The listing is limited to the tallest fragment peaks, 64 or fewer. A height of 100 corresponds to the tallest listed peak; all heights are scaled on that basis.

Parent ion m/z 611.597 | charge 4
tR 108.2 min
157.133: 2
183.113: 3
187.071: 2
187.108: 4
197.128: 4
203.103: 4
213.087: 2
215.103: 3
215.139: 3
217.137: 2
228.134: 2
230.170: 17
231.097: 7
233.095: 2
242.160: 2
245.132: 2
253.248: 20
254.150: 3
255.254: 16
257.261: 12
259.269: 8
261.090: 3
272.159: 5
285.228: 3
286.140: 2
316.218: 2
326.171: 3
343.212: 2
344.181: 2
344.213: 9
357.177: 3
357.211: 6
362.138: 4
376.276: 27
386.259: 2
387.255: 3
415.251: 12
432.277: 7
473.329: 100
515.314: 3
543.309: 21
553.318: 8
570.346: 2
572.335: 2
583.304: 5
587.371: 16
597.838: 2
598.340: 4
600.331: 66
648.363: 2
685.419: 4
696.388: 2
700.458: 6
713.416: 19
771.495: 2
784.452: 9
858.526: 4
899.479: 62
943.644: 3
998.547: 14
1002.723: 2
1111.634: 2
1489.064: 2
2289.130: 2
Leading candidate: (+229.16)-NAQGLADVLTEMLSALNPK(+229.16)
ID confidence: 99%
Could also be: none close
Explained intensity: 81% | Cleavages seen: 15 of 18 | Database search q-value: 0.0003 | From protein: Uncharacterized protein (KIW84_052546, A0A9D4WMY0) | Species: Pisum sativum
Fragment matches:
ion	m/z
AD internal	187.071
DV-CO internal	187.108
LT-H2O internal	197.128
TE-CO internal	203.103
TE-H2O internal	213.087
DV internal	215.103
LT internal	215.139
ML-CO internal	217.137
LN internal	228.134
cleaved tag	230.170
TE internal	231.097
EM-CO internal	233.095
ML internal	245.132
LSA-H2O internal	254.150
EM internal	261.090
LSA internal	272.159
ADV internal	286.140
a1	316.218
LTE-H2O internal	326.171
LTE internal	344.181
b1	344.213
GLAD internal	357.177
TEM internal	362.138
y1	376.276
a2	387.255
b2	415.251
y2	473.329
a3	515.314
b3	543.309
y3-NH3	570.346
a4	572.335
b4-NH3	583.304
y3	587.371
b4	600.331
a5	685.419
b5-NH3	696.388
y4	700.458
b5	713.416
y5	771.495
b6	784.452
y6	858.526
b7	899.479
b8	998.547
b9	1111.634

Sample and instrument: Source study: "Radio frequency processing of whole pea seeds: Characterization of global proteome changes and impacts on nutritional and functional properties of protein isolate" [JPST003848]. Source organism: Lathyrus oleraceus subsp. oleraceus. Sample conditions: material: seed protein isolate. The digest was prepared with trypsin. Instrument for these spectra: Q Exactive.